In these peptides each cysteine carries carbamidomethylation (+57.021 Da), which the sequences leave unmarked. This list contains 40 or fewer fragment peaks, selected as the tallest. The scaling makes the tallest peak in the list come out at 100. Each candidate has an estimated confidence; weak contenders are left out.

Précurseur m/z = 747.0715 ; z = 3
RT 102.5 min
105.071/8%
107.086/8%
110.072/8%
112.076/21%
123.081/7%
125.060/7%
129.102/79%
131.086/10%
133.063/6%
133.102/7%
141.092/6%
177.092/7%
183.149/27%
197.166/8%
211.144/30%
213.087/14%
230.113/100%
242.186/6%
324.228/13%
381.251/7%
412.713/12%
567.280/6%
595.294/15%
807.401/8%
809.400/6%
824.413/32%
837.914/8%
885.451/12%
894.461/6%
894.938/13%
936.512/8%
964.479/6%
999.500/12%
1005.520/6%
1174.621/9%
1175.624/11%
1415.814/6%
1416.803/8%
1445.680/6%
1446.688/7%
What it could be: no peptide assigned
Measured neutral mass: 2238.193 Da

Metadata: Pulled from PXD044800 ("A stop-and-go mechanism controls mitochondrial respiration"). Sample from Saccharomyces cerevisiae. Experimental condition: material: mitochondria. Protein cleavage by trypsin. Instrument | Orbitrap Exploris 480.